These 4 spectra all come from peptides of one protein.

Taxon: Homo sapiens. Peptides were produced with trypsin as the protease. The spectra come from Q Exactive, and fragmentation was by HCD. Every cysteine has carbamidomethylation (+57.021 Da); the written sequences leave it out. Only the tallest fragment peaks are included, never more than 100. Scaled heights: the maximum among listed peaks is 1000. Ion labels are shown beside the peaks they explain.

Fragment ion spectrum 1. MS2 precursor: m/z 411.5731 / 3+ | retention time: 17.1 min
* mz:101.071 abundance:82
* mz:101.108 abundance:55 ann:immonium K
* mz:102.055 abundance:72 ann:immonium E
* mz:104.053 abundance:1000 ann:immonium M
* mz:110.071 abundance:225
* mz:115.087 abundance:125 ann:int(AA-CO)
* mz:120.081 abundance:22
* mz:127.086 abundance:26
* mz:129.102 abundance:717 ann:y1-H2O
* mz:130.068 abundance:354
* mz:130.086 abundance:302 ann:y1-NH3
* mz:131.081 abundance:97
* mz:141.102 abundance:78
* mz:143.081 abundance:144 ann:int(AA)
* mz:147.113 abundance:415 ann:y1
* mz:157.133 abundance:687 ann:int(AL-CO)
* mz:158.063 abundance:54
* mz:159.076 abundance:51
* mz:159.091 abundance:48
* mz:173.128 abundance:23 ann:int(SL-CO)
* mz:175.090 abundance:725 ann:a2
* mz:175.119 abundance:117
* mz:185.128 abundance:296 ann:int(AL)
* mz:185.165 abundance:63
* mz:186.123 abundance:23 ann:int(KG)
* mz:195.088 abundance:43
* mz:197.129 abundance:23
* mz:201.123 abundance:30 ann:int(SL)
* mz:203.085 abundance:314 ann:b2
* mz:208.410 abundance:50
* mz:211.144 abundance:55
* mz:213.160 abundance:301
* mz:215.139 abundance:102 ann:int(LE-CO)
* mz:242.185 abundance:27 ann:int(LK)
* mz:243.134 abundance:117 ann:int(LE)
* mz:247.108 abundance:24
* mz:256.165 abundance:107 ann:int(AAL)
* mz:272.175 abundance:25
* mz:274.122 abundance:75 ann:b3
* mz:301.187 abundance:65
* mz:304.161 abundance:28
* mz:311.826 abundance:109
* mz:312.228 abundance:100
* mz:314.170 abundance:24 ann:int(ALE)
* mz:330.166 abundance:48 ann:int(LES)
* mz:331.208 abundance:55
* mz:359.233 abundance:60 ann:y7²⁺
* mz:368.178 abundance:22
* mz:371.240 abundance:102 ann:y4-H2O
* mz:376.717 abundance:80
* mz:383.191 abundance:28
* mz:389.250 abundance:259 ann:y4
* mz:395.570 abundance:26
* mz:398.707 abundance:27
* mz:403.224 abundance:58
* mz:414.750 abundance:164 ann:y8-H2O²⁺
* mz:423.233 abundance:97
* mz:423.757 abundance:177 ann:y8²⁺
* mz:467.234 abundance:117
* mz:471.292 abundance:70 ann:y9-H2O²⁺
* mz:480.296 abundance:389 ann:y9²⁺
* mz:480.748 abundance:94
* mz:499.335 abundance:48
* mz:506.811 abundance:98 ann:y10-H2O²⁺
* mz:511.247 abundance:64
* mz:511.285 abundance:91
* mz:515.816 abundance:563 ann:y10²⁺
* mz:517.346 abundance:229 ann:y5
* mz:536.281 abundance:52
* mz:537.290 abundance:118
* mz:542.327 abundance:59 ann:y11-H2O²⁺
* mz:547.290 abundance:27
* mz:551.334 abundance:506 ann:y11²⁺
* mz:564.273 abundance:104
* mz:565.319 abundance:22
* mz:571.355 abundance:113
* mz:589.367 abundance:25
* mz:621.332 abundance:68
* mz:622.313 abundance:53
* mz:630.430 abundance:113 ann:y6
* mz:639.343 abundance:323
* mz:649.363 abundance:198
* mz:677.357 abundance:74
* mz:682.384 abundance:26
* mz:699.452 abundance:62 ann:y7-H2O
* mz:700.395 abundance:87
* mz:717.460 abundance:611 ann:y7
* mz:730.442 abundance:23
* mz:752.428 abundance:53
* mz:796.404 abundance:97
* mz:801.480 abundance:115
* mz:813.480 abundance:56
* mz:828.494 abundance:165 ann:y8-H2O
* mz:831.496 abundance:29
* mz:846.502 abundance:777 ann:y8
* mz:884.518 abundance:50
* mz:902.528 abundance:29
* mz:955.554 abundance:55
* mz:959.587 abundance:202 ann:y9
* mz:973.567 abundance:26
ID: MAALESLKGGKK
Chance of being right: 0.99

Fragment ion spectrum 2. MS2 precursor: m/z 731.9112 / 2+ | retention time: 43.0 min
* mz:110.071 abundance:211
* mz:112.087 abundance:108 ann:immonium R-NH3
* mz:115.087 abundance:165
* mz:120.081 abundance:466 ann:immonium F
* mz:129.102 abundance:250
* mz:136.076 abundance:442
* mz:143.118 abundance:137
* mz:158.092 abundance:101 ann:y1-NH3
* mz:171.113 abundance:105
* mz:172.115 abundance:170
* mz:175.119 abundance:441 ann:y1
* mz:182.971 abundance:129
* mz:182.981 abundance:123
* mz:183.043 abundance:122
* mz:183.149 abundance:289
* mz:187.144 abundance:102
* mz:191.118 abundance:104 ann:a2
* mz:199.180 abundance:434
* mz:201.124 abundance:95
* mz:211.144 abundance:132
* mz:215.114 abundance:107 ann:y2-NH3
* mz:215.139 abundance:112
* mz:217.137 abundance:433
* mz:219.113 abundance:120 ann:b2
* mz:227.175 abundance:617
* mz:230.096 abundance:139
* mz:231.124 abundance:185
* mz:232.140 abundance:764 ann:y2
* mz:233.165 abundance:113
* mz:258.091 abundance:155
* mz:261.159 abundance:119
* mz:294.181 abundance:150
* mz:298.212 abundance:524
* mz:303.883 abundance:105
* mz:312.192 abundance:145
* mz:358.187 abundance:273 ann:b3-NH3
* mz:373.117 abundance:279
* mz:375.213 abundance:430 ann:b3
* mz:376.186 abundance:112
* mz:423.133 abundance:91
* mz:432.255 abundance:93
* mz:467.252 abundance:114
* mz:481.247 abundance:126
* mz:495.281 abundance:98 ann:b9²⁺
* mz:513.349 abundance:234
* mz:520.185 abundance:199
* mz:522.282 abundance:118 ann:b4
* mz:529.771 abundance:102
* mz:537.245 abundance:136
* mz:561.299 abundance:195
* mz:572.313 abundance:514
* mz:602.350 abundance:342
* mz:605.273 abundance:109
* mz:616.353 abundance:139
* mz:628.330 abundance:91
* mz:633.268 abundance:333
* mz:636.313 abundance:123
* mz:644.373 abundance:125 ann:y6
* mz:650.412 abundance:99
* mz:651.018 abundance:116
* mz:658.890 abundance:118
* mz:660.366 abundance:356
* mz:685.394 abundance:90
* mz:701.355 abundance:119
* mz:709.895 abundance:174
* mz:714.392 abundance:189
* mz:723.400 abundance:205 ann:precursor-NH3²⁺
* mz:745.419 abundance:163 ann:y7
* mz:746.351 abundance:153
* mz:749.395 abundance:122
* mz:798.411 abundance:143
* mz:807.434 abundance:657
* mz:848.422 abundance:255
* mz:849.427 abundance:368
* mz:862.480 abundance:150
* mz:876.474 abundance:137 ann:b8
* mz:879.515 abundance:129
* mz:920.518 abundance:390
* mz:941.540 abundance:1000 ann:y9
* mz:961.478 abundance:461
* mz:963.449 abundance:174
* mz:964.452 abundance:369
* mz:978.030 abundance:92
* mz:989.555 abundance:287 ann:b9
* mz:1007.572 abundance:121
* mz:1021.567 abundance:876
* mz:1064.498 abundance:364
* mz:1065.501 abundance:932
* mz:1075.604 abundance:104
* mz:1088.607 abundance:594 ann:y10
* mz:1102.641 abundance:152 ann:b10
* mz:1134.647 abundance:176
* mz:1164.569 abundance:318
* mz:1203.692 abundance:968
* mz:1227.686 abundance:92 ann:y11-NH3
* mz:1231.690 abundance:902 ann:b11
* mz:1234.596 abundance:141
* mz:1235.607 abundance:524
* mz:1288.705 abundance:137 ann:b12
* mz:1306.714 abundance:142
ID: FARFPVTGLIEGR
Chance of being right: 0.99
Probable co-eluting peptide: MIPCDFLIPVQTQHPIRK, charge 3, m/z 731.73; its peaks: 513.349 (y4), 650.412 (y5), 879.515 (y7), 1007.572 (y8), 1203.692 (y10)

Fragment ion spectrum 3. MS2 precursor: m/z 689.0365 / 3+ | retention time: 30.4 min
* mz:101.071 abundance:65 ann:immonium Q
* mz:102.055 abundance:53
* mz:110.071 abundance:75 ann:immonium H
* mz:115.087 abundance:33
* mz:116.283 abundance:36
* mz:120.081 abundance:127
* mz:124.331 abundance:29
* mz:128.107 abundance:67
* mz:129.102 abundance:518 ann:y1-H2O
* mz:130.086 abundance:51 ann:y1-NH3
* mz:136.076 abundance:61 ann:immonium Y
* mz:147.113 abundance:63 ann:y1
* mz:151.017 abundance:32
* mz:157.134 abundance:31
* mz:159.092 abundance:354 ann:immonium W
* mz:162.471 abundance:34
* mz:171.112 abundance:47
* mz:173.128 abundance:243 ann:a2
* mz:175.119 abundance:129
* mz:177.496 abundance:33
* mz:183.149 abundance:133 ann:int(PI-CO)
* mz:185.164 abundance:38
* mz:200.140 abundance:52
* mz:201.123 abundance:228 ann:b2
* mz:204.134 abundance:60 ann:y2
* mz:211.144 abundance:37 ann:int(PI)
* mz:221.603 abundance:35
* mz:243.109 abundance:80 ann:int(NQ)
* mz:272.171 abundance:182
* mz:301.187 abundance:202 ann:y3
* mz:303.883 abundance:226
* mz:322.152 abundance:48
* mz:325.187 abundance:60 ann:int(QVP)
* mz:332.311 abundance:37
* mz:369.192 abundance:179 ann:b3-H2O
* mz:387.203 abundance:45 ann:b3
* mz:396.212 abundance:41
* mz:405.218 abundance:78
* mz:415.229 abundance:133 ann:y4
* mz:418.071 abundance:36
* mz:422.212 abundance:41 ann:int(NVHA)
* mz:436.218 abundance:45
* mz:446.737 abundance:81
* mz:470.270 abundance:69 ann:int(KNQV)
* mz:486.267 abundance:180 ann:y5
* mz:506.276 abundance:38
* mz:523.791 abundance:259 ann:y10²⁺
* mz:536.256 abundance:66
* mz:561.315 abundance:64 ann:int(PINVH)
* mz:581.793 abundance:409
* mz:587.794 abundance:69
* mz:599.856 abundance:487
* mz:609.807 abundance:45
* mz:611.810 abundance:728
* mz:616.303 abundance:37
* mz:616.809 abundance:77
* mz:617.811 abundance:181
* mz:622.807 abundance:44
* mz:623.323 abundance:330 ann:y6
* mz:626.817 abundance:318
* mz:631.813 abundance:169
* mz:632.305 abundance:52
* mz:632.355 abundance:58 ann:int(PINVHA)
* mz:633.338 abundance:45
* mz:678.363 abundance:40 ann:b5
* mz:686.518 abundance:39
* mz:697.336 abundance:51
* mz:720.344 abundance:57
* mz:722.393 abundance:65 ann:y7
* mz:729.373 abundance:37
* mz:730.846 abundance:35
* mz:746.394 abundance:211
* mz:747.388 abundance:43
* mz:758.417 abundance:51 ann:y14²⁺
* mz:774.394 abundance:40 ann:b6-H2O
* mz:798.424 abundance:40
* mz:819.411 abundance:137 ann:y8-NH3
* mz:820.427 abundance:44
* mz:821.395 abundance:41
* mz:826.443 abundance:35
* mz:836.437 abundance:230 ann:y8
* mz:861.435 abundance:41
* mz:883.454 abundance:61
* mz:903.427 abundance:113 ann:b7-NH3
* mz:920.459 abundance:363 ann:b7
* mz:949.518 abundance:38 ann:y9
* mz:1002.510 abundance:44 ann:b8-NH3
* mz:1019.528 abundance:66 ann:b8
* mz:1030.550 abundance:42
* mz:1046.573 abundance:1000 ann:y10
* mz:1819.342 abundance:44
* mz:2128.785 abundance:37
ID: VTWYKNQVPINVHANPGK
Chance of being right: 0.99

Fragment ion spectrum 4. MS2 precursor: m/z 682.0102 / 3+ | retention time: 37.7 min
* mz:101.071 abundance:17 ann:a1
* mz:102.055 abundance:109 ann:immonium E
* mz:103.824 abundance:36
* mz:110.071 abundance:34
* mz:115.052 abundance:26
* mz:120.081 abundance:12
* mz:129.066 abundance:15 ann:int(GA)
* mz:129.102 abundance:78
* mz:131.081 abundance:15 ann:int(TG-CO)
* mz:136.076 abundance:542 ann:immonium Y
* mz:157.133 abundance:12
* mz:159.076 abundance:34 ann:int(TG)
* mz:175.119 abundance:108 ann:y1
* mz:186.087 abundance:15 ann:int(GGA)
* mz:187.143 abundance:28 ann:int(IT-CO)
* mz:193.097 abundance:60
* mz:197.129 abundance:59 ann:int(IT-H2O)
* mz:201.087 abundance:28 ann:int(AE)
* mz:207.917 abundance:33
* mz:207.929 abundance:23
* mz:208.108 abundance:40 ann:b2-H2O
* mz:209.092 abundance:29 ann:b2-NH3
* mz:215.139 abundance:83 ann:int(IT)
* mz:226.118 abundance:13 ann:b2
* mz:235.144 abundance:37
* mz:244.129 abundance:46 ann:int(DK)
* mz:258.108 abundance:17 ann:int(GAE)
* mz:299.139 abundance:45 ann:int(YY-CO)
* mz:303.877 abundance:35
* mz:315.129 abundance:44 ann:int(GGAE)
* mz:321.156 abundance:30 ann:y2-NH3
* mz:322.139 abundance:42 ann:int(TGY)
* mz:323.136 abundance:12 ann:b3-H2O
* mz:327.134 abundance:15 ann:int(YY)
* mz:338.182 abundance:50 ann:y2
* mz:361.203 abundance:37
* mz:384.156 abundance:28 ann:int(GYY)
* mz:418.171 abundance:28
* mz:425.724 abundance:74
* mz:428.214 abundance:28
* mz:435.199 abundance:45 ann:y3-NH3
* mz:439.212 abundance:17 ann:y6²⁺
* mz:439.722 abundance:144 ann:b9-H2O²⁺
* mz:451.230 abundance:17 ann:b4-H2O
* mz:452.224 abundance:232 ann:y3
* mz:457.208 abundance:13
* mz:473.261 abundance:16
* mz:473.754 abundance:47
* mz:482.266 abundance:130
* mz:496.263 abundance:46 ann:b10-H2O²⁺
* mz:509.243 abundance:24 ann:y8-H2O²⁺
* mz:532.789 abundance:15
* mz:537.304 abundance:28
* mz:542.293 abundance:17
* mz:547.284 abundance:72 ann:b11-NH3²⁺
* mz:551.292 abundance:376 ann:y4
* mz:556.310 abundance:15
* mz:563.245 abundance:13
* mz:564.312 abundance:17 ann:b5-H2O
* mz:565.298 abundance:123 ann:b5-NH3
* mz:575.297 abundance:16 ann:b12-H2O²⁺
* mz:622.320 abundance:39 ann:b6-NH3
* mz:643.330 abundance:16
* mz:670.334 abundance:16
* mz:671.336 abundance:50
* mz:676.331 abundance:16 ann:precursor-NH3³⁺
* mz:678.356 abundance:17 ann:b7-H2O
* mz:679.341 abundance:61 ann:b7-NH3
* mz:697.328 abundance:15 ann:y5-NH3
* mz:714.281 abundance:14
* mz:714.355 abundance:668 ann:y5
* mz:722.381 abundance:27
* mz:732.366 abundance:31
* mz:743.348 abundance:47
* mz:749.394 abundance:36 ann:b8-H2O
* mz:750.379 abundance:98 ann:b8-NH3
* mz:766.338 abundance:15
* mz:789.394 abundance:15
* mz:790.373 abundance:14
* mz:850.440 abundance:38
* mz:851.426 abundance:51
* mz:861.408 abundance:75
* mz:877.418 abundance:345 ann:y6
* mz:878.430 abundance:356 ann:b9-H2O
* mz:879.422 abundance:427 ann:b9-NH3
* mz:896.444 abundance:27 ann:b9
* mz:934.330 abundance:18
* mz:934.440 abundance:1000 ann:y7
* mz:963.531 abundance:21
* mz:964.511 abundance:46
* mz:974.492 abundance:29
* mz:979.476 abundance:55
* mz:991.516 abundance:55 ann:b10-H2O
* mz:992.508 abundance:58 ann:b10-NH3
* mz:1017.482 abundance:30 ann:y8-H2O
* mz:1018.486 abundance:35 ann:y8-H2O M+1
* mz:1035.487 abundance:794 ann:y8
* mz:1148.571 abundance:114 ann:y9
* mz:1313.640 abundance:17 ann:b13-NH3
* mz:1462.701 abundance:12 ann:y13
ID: QPDKIGGAEITGYYVNYR
Chance of being right: 0.99

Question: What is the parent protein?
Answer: Myomesin-1 (MYOM1, P52179).